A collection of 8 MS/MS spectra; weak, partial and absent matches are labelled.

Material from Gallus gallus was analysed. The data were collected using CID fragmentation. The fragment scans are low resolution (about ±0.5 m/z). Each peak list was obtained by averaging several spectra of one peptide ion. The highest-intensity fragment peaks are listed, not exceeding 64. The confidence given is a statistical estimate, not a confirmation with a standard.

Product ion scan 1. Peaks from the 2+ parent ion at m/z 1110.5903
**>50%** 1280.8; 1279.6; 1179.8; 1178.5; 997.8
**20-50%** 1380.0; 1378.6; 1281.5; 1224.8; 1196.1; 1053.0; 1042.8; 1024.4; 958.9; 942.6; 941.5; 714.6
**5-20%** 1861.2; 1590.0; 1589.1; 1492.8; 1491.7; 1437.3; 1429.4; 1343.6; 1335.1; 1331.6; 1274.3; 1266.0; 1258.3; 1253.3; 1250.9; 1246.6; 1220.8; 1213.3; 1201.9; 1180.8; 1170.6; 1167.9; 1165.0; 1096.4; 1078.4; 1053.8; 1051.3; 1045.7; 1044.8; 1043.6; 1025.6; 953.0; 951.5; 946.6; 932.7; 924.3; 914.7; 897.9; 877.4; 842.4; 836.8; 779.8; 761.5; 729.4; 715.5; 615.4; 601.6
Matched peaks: 1178.5 (y11) | 1279.6 (y12) | 1378.6 (y13) | 1491.7 (y14) | 729.4 (b6) | 842.4 (b7) | 941.5 (b8) | 877.4 (y8-H2O) | 1492.8 (y14 M+1)
Sequence: VQPLYQLVTPADFANAMTIK 90%
Modified residues: none; Monoisotopic mass: 2219.1660 Da

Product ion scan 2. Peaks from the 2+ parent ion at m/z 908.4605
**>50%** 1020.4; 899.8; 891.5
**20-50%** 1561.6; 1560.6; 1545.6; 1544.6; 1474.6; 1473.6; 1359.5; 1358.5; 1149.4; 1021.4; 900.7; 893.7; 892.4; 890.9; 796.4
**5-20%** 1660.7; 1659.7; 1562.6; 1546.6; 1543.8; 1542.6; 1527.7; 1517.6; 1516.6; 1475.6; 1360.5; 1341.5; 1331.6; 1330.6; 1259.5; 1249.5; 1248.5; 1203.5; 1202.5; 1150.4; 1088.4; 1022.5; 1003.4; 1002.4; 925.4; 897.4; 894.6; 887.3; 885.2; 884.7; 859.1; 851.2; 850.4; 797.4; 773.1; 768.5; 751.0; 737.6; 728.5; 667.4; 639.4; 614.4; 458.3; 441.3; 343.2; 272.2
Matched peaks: 272.2 (y2) | 458.3 (y3) | 614.4 (y5) | 891.5 (y7) | 1020.4 (y8) | 1149.4 (y9) | 1248.5 (y10) | 1473.6 (y12) | 1560.6 (y13) | 859.1 (y14++) | 343.2 (b3) | 667.4 (b6) | 796.4 (b7) | 925.4 (b8) | 1088.4 (b9) | 1202.5 (b10) | 1259.5 (b11) | 1358.5 (b12) | 1544.6 (b13) | 1002.4 (y8-H2O) | 1003.4 (y8-NH3) | 1542.6 (y13-H2O) | 1341.5 (b12-NH3) | 1527.7 (b13-NH3) | 639.4 (a6) | 897.4 (a8) | 1330.6 (a12) | 728.5 (y12-H2O++ or y6) | 797.4 (b7 M+1) | 892.4 (y7 M+1) | 1021.4 (y8 M+1) | 1150.4 (y9 M+1) | 1203.5 (b10 M+1) | 1249.5 (y10 M+1) | 1474.6 (y12 M+1) | 1545.6 (b13 M+1) | 1561.6 (y13 M+1)
Sequence: VRSPQVEEYNGVWPR 99%
Modified residues: none; Monoisotopic mass: 1814.9064 Da; Source protein: Vitellogenin-2 (VTG2, P02845); Location: 72-86

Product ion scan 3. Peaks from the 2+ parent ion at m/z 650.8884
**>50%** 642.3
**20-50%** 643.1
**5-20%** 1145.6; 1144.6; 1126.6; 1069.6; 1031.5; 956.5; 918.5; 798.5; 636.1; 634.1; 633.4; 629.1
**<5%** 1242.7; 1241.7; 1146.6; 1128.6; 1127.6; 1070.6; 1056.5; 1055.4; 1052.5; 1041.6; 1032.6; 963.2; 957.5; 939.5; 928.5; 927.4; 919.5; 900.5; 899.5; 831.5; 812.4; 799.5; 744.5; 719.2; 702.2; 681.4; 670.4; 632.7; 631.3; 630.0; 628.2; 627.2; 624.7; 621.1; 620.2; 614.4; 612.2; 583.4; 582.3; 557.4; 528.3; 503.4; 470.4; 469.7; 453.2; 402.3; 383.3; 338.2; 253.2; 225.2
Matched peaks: no ion series assigned
Sequence: not identified

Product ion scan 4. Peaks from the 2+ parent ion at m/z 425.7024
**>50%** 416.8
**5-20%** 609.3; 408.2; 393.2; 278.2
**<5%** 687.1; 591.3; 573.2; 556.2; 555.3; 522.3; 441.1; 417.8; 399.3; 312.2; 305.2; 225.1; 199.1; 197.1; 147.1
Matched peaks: 147.1 (y1) | 278.2 (y2) | 393.2 (y3) | 522.3 (y4) | 609.3 (y5) | 573.2 (b5) | 591.3 (y5-H2O) | 225.1 (b2-NH3) | 312.2 (b3-NH3) | 555.3 (b5-H2O) | 416.8 (precursor-H2O++)
Sequence: QLSEDMK 99%
Modified residues: none; Monoisotopic mass: 849.3902 Da

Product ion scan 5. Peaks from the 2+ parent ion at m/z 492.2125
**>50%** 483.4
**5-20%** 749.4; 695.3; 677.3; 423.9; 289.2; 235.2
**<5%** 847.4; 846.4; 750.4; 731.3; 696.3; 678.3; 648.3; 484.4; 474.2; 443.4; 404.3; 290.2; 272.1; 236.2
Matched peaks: 289.2 (y2) | 404.3 (y3) | 648.3 (y5) | 749.4 (y6) | 846.4 (y7) | 423.9 (y7++) | 235.2 (b2) | 695.3 (b6) | 272.1 (y2-NH3) | 731.3 (y6-H2O) | 677.3 (b6-H2O) | 483.4 (precursor-H2O++) | 696.3 (b6 M+1) | 750.4 (y6 M+1) | 847.4 (y7 M+1)
Sequence: HPTEDDNR 99%
Modified residues: none; Monoisotopic mass: 982.4104 Da; Source protein: Mucin-5B (MUC5B, Q98UI9); Location: 214-221

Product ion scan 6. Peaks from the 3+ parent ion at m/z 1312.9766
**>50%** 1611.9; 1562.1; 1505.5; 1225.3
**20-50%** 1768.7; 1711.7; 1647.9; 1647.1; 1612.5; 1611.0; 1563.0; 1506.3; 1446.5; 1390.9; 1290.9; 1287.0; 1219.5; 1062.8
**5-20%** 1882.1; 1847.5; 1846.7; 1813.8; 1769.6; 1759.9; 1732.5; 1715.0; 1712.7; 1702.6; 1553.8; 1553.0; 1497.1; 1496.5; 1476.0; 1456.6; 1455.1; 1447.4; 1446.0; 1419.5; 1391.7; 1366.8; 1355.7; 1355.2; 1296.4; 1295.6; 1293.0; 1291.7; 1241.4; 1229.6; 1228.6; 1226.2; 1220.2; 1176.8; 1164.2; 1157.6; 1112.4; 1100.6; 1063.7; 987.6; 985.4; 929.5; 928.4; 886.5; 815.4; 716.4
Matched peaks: 886.5 (y9) | 987.6 (y10) | 1100.6 (y11) | 1229.6 (y12) | 1366.8 (y13) | 1611.0 (y15) | 1062.8 (y19++) | 1112.4 (y20++) | 1176.8 (y21++) | 1241.4 (y22++) | 1290.9 (y23++) | 1390.9 (y25++) | 1455.1 (y26++) | 1505.5 (y27++) | 1562.1 (y28++) | 1647.1 (y30++) | 1768.7 (y32++) | 1225.3 (y33+++) | 716.4 (b6) | 815.4 (b7) | 928.4 (b8) | 1157.6 (b10) | 1228.6 (b11) | 1456.6 (b13) | 1715.0 (b15) | 1813.8 (b16) | 1164.2 (b20++) | 1419.5 (b24++) | 1476.0 (b25++) | 1732.5 (b31++) | 1846.7 (b33++) | 1882.1 (b34++) | 1553.0 (y28-H2O++) | 1711.7 (y16 or y31++) | 929.5 (b8 M+1)
Sequence: YTHNEAVITQAEVEEVHQFTPFHEITGGNAIVEAR 99%
Modified residues: none; Monoisotopic mass: 3935.9078 Da; Source protein: Vitellogenin-1 (VTG1, P87498); Location: 226-260

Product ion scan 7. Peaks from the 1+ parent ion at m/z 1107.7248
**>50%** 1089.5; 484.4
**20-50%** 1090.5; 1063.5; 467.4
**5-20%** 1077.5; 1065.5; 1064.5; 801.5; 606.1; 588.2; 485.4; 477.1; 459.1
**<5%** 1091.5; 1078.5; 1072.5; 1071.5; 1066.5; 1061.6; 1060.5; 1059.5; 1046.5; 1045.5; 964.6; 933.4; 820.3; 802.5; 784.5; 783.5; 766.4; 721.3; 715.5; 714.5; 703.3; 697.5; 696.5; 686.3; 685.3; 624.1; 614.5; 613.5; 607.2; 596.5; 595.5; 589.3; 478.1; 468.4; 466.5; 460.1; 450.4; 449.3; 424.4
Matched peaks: 484.4 (y4) | 467.4 (y4-NH3) | 1089.5 (precursor-H2O) | 468.4 (y4-NH3 M+1) | 485.4 (y4 M+1)
Sequence: VLNALLPVLR 90%
Modified residues: none; Monoisotopic mass: 1106.7176 Da

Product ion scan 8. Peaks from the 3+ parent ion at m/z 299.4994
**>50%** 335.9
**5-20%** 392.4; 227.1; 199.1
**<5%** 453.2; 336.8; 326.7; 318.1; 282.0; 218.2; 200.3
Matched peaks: 335.9 (y6++) | 392.4 (y7++) | 227.1 (b2)
Sequence: LIGEHEAK 90%
Modified residues: none; Monoisotopic mass: 895.4763 Da; Source protein: Vitellogenin-2 (VTG2, P02845); Location: 1020-1027